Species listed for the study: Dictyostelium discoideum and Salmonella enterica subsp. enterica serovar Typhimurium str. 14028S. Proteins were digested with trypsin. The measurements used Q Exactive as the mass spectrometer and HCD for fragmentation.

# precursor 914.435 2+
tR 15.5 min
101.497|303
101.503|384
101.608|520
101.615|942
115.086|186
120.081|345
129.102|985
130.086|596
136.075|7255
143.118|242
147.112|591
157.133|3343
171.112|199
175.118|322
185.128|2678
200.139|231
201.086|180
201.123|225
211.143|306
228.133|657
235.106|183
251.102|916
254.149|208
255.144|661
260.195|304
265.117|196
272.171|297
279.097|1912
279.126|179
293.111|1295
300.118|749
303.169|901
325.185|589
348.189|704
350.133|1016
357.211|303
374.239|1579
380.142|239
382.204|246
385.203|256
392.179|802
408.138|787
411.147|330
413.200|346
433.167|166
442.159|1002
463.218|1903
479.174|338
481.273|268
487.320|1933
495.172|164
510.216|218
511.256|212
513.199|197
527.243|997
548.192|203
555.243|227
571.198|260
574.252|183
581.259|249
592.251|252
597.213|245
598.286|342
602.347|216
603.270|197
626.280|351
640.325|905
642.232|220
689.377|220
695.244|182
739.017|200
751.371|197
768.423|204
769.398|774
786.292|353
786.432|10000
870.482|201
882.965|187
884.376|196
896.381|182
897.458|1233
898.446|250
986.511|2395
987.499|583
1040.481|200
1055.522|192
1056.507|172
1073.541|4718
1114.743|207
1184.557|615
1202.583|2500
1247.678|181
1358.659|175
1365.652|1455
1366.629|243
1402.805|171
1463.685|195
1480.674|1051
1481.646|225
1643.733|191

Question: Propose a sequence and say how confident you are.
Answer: ALYDYESAEPSDLNLK (prob. 0.99)

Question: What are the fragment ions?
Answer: 147.112 [y1 +K] | 260.195 [y2 +L] | 374.239 [y3 +N] | 487.320 [y4 +L] | 602.347 [y5 +D] | 689.377 [y6 +S] | 786.432 [y7 +P] | 986.511 [y9 +AE] | 1073.541 [y10 +S] | 1202.583 [y11 +E] | 1365.652 [y12 +Y] | 1480.674 [y13 +D] | 1643.733 [y14 +Y] | 185.128 [b2 +AL] | 348.189 [b3 +Y] | 463.218 [b4 +D] | 626.280 [b5 +Y] | 129.102 [y1-H2O] | 130.086 [y1-NH3] | 357.211 [y3-NH3] | 768.423 [y7-H2O] | 769.398 [y7-NH3] | 897.458 [y8-H2O] | 898.446 [y8-NH3] | 1055.522 [y10-H2O] | 1056.507 [y10-NH3] | 157.133 [a2] | 598.286 [a5] | 200.139 [int. LN-CO] | 201.086 [int. AE] | 228.133 [int. LN] | 251.102 [int. YD-CO] | 265.117 [int. YE-CO] | 279.097 [int. YD] | 293.111 [int. YE] | 300.118 [int. PSD] | 380.142 [int. YES] | 392.179 [int. LYD] | 408.138 [int. DYE] | 413.200 [int. PSDL] | 442.159 [int. YDY] | 495.172 [int. DYES] | 527.243 [int. PSDLN] | 555.243 [int. LYDY] | 571.198 [int. YDYE] | 640.325 [int. PSDLNL] | 136.075 [immonium Y]

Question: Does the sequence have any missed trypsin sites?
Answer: It has none.

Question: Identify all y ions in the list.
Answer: y1, y2, y3, y4, y5, y6, y7, y9, y10, y11, y12, y13 and y14.

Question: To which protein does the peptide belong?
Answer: SH3 domain-containing protein (DDB_G0274805, C7FZZ0, Dictyostelium discoideum), residues 305 to 320.

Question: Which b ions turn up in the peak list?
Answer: b2, b3, b4 and b5.